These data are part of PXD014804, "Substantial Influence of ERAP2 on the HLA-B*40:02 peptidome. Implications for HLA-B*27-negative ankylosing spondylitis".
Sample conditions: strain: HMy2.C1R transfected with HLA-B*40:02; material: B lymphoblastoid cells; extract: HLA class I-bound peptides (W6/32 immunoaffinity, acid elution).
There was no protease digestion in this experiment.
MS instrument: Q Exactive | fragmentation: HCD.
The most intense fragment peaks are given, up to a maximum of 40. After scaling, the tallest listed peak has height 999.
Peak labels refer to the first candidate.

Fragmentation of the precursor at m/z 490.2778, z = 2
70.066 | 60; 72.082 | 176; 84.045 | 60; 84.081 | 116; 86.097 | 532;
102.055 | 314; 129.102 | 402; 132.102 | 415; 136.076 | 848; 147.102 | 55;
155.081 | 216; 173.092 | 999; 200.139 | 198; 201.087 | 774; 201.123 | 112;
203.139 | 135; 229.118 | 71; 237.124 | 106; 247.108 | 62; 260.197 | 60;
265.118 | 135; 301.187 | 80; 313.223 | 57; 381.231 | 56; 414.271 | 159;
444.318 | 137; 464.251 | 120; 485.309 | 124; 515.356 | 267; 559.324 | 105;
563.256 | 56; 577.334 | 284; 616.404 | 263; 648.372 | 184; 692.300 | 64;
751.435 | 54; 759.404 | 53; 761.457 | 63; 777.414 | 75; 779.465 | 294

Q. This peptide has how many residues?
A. 9 residues in total.

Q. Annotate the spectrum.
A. imm(E-H2O) (84.045); imm(K-NH3) (84.081); imm(L/I) (86.097); imm(E) (102.055); y1 (132.102); imm(Y) (136.076); a2 (173.092); internal AK (200.139); b2 (201.087); y2 (203.139); internal YT-CO (237.124); internal YT-H2O (247.108); internal YT (265.118); internal TAK (301.187); internal AKI (313.223); y7-H2O++ (381.231); internal TAKI (414.271); y4 (444.318); internal YTAK (464.251); y5 (515.356); y6 (616.404); b7-H2O (759.404); y7-H2O (761.457); b7 (777.414); y7 (779.465)

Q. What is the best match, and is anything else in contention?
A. AEYTAKIAL, 99%

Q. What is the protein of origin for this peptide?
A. Ezrin (EZR, P15311), residues 422 to 430.

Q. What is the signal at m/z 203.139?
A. Peak m/z 203.139 -> y2: the last 2 residues (AL), charge 1+.